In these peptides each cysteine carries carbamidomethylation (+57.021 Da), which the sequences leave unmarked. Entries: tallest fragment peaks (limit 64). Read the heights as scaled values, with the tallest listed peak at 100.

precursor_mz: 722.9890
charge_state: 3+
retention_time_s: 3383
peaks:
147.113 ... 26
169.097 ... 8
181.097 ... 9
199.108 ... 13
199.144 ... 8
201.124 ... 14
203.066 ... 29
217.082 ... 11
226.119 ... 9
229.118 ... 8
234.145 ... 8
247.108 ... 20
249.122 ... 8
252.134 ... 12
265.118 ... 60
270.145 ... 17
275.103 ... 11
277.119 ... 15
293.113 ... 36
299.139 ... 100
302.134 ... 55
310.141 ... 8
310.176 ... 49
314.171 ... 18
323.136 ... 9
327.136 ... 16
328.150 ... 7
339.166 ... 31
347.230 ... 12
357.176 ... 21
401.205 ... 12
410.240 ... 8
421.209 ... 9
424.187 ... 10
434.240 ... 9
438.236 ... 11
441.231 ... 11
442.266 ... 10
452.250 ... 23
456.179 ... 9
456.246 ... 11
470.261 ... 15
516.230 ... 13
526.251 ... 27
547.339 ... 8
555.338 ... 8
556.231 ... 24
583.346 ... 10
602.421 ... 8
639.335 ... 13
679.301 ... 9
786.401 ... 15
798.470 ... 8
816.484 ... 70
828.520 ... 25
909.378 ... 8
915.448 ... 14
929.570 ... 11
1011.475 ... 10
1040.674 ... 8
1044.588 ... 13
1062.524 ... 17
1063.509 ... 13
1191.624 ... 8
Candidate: YYEYENDKFEFLSEYK, 0.99
Elemental formula: C103H135N19O33; Theoretical neutral mass: 2165.9470 Da; Intensity explained: 27%; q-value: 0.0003; Source protein: Coronin (MMYC01_204312, A0A175W5J3); Organism: Madurella mycetomatis; Order not shown by the fragments: Y4-K8, S13-E14
Fragment assignments:
- 147.113: y1
- 299.139: a2
- 310.176: y2
- 327.136: b2
- 421.209: y3-H2O
- 424.187: FEF internal
- 456.179: b3
- 526.251: y4
- 639.335: y5
- 786.401: y6
- 915.448: y7
- 1062.524: y8

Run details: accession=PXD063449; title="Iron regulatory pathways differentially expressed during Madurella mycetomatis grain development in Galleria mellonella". Sample origin: Madurella mycetomatis. Conditions of this sample: strain: MM55; material: mycelia; treatment: iron limitation; time: 7 days; medium: iron-deplete yeast nitrogen base with glucose and glutamine, pH 6.5; extract: SDS lysate, FASP tryptic digest. Protease used: trypsin. Acquisition details: instrument Q Exactive, fragmentation HCD.